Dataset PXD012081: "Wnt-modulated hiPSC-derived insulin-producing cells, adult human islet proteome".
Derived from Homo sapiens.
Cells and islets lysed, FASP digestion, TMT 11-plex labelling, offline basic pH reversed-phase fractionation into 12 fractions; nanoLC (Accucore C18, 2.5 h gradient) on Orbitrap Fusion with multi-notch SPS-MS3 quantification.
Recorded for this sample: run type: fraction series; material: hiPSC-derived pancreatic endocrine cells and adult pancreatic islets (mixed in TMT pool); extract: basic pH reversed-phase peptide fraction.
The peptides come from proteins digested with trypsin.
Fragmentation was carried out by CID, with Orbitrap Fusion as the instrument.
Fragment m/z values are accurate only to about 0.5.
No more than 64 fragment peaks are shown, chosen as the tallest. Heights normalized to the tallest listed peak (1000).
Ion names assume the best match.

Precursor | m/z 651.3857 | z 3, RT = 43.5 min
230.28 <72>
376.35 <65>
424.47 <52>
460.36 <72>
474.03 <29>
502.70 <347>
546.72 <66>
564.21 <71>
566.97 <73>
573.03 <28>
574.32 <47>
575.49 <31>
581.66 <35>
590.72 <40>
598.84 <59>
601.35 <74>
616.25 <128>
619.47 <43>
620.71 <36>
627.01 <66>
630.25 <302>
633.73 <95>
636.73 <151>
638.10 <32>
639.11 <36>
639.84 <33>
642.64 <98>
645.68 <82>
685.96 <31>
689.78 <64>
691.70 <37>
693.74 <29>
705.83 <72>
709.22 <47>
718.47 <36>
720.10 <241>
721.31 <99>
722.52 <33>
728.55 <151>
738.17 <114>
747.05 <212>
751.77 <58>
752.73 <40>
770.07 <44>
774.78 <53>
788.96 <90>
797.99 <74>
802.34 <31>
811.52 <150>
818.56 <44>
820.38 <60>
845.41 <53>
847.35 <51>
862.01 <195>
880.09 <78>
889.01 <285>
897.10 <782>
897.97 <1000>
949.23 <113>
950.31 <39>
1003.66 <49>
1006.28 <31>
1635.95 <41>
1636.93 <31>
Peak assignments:
- y5^2, 502.70
- y10^2, 747.05
- y11^2, 811.52
- y7^2, 616.25
- y10-H2O^2, 738.17
- b7, 949.23
- b11^2, 788.96
- prec-H2O^3, 645.68
- b10-H2O^2, 601.35
- y6^2, 566.97
- y1, 376.35
- b6, 820.38
- y3^2, 424.47
- y3, 847.35
- y5, 1003.66
- b4, 574.32
- b7+i, 950.31
- y9^2, 718.47
- b8, 1006.28
Matches:
- [+229.1629]-TEGGFVEGVNK[+229.1629]K[+229.1629] (confidence 99%)
Calculated monoisotopic mass: 1951.1347 Da
Mass error: +0.3 ppm
Share of listed intensity explained: 27%
Backbone bonds with an ion: 10 of 11
From protein: Bile salt-activated lipase (CEL, P19835)
Location: 28-39
Taxon: Homo sapiens
Neutral mass: 1951.135 Da
Order taken from the database: N10-K11